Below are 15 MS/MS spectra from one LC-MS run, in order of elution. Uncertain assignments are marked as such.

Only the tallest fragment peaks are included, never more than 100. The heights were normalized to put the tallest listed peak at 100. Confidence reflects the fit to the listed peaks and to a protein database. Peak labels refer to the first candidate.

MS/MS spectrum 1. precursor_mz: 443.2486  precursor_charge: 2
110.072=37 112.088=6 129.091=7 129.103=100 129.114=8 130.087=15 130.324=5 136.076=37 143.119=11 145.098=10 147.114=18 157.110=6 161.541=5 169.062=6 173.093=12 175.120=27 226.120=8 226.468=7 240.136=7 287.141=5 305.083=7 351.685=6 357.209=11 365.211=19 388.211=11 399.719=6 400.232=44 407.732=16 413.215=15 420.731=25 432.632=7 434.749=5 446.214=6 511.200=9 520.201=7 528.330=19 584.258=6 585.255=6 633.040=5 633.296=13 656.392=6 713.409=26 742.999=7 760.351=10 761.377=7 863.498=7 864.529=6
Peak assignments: 175.120 [y1], 400.232 [y3], 528.330 [y4], 656.392 [y5], 713.409 [y6], 357.209 [y6++], 407.732 [y7++], 173.093 [b2], 157.110 [y1-H2O], 145.098 [a2], 112.088 [imm(R-NH3)], 129.114 [imm(R)]
Interpretation: ATGQKPQR (confidence 0.95)
Formula: C36H64N14O12
Share of listed intensity explained: 29%
Cleavages seen: 6 of 7
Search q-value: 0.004

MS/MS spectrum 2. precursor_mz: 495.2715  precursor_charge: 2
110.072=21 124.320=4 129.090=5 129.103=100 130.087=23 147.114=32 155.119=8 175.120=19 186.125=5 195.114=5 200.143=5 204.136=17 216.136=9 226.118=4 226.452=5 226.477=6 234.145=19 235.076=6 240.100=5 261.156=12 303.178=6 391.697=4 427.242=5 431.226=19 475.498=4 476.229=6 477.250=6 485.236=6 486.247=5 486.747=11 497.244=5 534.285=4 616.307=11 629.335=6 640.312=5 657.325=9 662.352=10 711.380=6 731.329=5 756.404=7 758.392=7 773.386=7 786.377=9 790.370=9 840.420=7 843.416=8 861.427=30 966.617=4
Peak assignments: 147.114 [y1], 234.145 [y2], 534.285 [y5], 662.352 [y7], 861.427 [y9], 431.226 [y9++], 200.143 [b2], 657.325 [b7], 756.404 [b8], 843.416 [b9], 129.103 [y1-H2O], 130.087 [y1-NH3], 216.136 [y2-H2O], 773.386 [y8-NH3], 640.312 [b7-NH3], 629.335 [a7]
Interpretation: KAQGASNVSK (confidence 0.90)
Formula: C40H72N14O15
Share of listed intensity explained: 55%
Cleavages seen: 7 of 9
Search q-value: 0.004

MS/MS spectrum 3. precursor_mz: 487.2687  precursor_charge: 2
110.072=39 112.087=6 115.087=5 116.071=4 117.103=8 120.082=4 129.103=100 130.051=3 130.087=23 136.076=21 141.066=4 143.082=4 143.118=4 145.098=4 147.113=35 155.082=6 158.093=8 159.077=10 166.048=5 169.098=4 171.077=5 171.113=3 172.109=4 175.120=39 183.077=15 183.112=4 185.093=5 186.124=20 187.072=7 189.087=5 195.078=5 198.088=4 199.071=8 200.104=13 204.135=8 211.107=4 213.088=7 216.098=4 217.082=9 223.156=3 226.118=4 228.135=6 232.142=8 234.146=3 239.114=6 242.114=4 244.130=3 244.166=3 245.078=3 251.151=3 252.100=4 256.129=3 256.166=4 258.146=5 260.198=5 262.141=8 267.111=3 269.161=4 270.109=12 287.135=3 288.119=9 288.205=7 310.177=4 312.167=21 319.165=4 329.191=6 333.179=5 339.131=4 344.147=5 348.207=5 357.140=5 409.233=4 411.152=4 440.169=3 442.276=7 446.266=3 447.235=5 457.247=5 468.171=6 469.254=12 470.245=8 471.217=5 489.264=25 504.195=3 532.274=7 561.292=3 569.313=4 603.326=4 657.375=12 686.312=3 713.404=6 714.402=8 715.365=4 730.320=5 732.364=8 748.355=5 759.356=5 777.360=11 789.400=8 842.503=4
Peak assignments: no ion series assigned
Interpretation: unassigned

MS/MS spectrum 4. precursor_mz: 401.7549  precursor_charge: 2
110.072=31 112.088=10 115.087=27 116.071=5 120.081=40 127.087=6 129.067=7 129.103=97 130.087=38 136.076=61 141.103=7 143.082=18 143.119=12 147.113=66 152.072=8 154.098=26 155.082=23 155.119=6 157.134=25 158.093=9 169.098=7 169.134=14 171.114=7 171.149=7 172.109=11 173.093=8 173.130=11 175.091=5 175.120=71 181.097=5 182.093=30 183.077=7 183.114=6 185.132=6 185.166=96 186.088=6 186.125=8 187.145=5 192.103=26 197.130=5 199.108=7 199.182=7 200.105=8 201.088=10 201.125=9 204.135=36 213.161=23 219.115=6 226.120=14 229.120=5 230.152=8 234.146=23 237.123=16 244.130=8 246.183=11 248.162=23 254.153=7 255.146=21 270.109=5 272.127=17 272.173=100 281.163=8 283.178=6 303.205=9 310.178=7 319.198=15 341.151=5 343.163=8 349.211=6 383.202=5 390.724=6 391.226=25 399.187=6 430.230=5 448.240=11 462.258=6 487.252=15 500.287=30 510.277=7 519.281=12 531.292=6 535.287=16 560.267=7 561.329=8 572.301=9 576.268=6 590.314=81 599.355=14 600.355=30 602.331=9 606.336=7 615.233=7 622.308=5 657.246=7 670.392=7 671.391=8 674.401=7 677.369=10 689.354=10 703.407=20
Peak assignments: no ion series assigned
Interpretation: unknown

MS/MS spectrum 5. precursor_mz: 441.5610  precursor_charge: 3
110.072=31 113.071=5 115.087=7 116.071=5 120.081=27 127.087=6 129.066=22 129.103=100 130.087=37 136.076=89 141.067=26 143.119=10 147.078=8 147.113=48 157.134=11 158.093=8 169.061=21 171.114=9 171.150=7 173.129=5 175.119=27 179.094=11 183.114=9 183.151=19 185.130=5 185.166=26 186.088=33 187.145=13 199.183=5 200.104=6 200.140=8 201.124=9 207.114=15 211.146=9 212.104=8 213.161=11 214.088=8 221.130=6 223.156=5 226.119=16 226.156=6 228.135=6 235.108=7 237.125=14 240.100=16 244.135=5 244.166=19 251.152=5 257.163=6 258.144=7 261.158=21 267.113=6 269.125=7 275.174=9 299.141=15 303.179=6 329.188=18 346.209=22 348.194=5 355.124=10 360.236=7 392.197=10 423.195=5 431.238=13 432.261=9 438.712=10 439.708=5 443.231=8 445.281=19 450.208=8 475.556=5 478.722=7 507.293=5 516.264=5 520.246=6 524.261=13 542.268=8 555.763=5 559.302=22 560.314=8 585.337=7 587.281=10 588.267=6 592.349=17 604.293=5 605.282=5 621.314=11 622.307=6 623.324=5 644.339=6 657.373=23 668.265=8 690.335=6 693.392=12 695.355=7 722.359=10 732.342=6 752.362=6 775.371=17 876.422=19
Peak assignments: 147.113 [y1], 360.236 [y3], 775.371 [y7], 876.422 [y8], 438.712 [y8++], 520.246 [y9++], 555.763 [y10++], 213.161 [b2], 129.103 [y1-H2O], 130.087 [y1-NH3], 587.281 [y5-NH3], 185.166 [a2], 348.194 [LAY internal], 136.076 [imm(Y)]
Interpretation: VLAYTGNEDGRK (confidence 0.90)
Formula: C56H91N17O20
Share of listed intensity explained: 30%
Cleavages seen: 6 of 11
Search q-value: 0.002

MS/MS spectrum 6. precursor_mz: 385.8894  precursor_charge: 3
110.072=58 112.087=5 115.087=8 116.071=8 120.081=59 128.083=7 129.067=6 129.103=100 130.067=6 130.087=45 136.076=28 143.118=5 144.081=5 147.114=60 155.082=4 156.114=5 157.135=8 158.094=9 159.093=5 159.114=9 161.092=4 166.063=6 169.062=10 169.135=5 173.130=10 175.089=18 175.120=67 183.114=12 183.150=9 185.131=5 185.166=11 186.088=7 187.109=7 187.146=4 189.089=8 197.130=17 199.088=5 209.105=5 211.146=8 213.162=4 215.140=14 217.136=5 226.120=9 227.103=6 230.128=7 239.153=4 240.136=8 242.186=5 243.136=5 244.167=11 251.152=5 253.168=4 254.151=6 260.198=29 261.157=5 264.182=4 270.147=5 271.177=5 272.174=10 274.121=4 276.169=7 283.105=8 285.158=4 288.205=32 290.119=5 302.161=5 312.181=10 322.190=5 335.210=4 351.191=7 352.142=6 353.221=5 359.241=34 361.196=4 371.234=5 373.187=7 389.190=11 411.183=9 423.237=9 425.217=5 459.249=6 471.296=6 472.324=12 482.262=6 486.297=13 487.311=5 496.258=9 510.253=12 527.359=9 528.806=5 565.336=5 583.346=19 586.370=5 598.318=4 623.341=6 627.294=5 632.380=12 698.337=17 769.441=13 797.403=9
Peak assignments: 147.114 [y1], 260.198 [y2], 632.380 [y6], 769.441 [y7], 528.806 [y10++], 187.109 [b2], 797.403 [b8], 129.103 [y1-H2O], 130.087 [y1-NH3], 242.186 [y2-H2O], 270.147 [b3-H2O], 159.114 [a2], 274.121 [AMA internal], 411.183 [HAMA internal], 425.217 [STVH internal], 110.072 [imm(H)]
Interpretation: VSTVHAMAVLK (confidence 0.90)
Formula: C51H90N14O14S
Share of listed intensity explained: 32%
Cleavages seen: 7 of 10
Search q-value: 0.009

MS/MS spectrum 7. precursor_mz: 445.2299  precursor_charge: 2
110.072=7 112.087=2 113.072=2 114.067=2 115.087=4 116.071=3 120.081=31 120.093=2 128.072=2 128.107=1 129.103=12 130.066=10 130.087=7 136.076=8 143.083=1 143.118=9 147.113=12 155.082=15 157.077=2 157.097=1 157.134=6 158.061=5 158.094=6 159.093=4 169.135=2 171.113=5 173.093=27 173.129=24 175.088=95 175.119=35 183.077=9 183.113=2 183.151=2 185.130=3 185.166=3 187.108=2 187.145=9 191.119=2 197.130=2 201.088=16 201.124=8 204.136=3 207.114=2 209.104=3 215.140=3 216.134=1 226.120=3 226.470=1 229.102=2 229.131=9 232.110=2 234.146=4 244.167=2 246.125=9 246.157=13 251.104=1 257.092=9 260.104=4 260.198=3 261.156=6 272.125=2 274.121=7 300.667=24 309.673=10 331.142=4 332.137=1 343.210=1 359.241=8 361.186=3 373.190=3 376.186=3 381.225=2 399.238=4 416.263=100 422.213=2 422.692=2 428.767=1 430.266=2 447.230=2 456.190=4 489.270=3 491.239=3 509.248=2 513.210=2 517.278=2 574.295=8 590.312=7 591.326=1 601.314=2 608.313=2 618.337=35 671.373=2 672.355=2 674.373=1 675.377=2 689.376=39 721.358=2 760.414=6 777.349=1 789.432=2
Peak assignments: no ion series assigned
Interpretation: unknown

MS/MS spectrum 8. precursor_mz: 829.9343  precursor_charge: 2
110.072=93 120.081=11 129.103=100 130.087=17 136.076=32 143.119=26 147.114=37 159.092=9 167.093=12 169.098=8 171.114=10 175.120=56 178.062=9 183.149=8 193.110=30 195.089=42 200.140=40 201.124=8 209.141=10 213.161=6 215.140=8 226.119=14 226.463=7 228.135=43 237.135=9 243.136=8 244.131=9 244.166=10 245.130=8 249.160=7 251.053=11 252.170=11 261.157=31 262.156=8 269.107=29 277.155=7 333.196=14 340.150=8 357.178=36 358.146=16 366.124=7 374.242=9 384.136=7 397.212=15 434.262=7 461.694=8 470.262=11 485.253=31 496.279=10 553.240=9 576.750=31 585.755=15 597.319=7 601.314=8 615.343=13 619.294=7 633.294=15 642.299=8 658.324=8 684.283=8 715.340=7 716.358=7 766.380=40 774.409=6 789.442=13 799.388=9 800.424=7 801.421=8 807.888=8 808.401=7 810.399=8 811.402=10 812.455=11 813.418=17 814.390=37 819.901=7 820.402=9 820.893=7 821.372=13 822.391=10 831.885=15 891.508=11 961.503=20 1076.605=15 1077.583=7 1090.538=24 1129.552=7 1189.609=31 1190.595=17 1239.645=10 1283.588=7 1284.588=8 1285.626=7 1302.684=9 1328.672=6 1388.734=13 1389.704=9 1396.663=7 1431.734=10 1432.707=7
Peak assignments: 147.114 [y1], 789.442 [y8], 961.503 [y10], 1090.538 [y11], 1189.609 [y12], 1302.684 [y13], 1431.734 [y14], 716.358 [y14++], 228.135 [b2], 357.178 [b3], 470.262 [b4], 129.103 [y1-H2O], 130.087 [y1-NH3], 340.150 [b3-NH3], 200.140 [a2]
Interpretation: NIEIVEGDGGAESIKK (confidence 0.90)
Formula: C70H119N19O27
Share of listed intensity explained: 26%
Cleavages seen: 7 of 15
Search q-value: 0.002
Likely co-fragmented peptide: HMDGSGVHTFTLINK, charge 2, m/z 828.91; its peaks: 261.157 [y2], 269.107 [b2], 374.242 [y3], 384.136 [b3], 684.283 [b7], 1283.588 [b12], 1396.663 [b13]

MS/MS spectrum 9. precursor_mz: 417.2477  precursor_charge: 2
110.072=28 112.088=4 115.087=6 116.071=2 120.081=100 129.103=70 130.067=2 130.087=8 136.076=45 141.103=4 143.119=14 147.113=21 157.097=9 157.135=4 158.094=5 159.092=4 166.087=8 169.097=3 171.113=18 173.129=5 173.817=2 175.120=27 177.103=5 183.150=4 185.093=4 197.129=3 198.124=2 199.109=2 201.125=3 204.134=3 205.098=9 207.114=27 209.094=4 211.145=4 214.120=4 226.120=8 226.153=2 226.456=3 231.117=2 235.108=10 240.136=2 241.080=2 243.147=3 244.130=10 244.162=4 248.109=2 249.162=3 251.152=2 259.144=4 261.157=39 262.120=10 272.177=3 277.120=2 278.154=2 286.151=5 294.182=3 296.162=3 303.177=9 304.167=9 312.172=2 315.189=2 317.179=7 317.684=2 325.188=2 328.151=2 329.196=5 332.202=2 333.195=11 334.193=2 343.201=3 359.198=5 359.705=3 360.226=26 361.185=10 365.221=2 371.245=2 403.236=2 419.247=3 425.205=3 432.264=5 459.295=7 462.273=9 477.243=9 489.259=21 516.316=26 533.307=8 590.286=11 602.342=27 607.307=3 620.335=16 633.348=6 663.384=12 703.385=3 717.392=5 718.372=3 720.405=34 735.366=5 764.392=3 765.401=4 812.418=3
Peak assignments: 147.113 [y1], 261.157 [y2], 360.226 [y3], 459.295 [y4], 516.316 [y5], 663.384 [y6], 720.405 [y7], 171.113 [b2], 129.103 [y1-H2O], 130.087 [y1-NH3], 243.147 [y2-H2O], 244.130 [y2-NH3], 343.201 [y3-NH3], 703.385 [y7-NH3], 143.119 [a2], 262.120 [GFG internal], 304.167 [FGV internal], 403.236 [FGVV internal], 120.081 [imm(F)]
Interpretation: LGFGVVNK (confidence 0.98)
Formula: C39H64N10O10
Share of listed intensity explained: 45%
Cleavages seen: 7 of 7
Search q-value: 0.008

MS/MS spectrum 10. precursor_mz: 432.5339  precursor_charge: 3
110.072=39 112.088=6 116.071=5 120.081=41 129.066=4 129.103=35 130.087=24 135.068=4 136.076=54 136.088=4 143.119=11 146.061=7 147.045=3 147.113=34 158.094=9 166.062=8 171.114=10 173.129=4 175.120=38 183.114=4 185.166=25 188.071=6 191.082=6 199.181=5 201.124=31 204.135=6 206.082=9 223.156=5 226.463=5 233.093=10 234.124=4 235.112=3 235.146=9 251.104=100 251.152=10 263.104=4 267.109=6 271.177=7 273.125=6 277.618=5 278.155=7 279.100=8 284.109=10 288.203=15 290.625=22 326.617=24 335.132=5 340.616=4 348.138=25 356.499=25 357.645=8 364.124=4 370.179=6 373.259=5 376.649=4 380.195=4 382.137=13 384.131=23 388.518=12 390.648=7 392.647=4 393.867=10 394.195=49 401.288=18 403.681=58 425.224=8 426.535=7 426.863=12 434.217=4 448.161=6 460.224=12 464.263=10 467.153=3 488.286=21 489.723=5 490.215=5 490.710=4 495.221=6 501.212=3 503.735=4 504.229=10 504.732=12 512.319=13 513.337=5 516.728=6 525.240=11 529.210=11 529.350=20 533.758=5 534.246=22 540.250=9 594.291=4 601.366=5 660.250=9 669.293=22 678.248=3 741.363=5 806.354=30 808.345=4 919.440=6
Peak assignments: no ion series assigned
Interpretation: unassigned

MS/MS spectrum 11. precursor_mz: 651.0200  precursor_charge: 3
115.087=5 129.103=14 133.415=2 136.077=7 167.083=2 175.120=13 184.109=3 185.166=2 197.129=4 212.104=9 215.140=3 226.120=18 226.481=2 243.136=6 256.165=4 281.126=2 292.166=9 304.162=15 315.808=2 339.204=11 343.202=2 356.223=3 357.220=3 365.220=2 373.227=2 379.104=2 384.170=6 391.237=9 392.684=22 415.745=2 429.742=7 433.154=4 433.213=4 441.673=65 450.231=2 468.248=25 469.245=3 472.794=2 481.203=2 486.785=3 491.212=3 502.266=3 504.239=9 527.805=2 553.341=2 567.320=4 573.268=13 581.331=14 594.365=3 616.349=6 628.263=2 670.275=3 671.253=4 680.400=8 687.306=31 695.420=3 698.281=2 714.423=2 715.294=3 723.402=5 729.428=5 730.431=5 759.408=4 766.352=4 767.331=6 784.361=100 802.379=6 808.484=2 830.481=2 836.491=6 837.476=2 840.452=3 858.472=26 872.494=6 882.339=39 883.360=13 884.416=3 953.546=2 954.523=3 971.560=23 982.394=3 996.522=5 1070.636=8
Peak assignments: no ion series assigned
Interpretation: no reliable match

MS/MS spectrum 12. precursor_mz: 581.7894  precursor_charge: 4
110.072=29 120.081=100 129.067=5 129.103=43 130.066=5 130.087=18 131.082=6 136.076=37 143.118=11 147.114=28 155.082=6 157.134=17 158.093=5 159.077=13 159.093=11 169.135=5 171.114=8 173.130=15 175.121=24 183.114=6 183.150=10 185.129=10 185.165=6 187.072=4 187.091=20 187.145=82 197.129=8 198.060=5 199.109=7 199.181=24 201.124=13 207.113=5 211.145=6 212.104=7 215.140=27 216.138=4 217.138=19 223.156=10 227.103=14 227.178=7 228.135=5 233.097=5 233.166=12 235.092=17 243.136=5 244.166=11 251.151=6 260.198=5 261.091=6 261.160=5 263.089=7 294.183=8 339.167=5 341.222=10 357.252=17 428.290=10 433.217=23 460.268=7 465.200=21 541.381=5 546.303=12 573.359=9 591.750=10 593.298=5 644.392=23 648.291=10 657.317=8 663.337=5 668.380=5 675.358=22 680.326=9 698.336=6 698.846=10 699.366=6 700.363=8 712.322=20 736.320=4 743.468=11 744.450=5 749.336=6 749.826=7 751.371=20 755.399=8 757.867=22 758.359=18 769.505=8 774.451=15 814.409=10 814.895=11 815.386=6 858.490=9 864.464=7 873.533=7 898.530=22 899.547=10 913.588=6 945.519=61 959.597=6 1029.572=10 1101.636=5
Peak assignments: 175.121 [y1], 433.217 [y4], 546.303 [y5], 1029.572 [y9], 261.091 [b2], 591.750 [b9++], 648.291 [b10++], 712.322 [b11++], 158.093 [y1-NH3], 233.097 [a2], 110.072 [imm(H)], 120.081 [imm(F)]
Interpretation: MEEIEHFHELQILELGSNR (confidence 0.90)
Formula: C101H158N28O33S
Share of listed intensity explained: 19%
Cleavages seen: 7 of 18
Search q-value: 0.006

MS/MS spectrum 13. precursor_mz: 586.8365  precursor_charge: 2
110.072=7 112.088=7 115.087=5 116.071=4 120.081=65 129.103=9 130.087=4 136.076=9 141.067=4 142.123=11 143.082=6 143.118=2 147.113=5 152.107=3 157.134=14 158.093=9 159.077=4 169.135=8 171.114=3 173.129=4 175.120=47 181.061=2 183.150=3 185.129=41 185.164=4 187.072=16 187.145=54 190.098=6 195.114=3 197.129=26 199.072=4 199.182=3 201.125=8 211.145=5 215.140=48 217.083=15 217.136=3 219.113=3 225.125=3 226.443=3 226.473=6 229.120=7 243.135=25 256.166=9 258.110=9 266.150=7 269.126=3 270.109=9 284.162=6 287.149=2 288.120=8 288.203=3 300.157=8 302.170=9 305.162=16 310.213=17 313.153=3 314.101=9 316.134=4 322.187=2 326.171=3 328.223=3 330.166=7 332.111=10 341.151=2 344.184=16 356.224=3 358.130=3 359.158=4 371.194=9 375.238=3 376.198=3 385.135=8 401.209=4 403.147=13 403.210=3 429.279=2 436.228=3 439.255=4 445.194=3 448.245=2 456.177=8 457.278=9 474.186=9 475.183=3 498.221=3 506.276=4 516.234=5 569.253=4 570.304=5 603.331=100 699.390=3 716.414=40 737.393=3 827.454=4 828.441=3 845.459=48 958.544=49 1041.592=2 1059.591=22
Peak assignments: 175.120 [y1], 288.203 [y2], 375.238 [y3], 506.276 [y4], 603.331 [y5], 302.170 [y5++], 716.414 [y6], 845.459 [y7], 958.544 [y8], 1059.591 [y9], 215.140 [b2], 328.223 [b3], 158.093 [y1-NH3], 699.390 [y6-NH3], 827.454 [y7-H2O], 197.129 [b2-H2O], 310.213 [b3-H2O], 439.255 [b4-H2O], 187.145 [a2], 173.129 [SL-CO internal], 183.150 [LP-CO internal], 201.125 [SL internal], 211.145 [LP internal], 225.125 [LE-H2O internal], 243.135 [LE internal], 316.134 [PMS internal], 326.171 [TLE-H2O internal], 344.184 [TLE internal], 112.088 [imm(R-NH3)]
Interpretation: ITLELPMSLR (confidence 0.99)
Formula: C52H93N13O15S
Share of listed intensity explained: 53%
Cleavages seen: 9 of 9
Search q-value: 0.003

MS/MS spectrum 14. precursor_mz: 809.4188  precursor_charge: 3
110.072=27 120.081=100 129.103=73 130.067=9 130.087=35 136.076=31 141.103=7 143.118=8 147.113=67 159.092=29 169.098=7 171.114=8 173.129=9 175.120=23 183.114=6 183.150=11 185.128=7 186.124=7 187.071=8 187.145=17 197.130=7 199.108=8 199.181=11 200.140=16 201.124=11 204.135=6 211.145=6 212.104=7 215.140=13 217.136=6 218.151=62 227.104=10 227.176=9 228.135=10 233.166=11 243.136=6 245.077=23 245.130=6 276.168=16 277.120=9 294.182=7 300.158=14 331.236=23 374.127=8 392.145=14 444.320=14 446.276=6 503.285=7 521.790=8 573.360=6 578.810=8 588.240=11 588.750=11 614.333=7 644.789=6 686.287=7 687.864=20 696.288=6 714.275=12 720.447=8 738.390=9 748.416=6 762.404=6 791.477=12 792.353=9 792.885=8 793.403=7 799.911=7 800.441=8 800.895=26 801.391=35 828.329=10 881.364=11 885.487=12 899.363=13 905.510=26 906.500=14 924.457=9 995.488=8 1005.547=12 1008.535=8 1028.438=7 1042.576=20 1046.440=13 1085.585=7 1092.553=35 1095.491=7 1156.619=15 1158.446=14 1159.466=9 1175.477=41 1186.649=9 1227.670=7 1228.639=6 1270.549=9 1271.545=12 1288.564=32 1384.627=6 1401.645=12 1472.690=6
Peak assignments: 175.120 [y1], 276.168 [y2], 924.457 [y7], 1092.553 [y9], 129.103 [b2++], 687.864 [y12-NH3++], 120.081 [imm(F)], 159.092 [imm(W)]
Interpretation: KKEELFEMVSIPAWFTVDTR (confidence 0.80)

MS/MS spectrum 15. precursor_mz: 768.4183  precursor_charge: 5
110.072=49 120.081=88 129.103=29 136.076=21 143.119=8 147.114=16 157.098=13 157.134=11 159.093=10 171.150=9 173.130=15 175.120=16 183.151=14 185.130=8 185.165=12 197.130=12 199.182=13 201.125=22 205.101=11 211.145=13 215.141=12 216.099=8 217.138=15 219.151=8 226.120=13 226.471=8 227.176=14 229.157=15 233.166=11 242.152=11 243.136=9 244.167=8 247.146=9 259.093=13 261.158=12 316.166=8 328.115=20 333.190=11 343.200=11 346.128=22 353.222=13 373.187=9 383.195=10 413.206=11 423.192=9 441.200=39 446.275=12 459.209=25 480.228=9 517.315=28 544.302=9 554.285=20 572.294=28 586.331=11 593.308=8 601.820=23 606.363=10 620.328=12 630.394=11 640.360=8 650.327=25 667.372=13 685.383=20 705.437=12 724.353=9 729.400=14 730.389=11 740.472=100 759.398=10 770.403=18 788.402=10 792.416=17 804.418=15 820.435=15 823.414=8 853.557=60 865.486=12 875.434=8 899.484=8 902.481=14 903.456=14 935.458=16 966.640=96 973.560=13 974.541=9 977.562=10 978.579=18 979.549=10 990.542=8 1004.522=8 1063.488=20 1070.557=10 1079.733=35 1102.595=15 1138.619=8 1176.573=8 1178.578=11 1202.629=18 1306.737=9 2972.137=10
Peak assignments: 175.120 [y1], 333.190 [y3], 446.275 [y4], 517.315 [y5], 630.394 [y6], 973.560 [y10], 1102.595 [y11], 620.328 [y12++], 1063.488 [b9], 1176.573 [b10], 316.166 [y3-NH3], 459.209 [b8-NH3++], 217.138 [a2], 110.072 [imm(H)], 136.076 [imm(Y)]
Interpretation: MIYRPDTGEILGVHILGLHAADLIHEASNAIALGTR (confidence 0.90)
Formula: C170H277N49O50S
Share of listed intensity explained: 16%
Cleavages seen: 10 of 35
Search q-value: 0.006

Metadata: Cleavage enzyme: trypsin. Fragmentation used: HCD.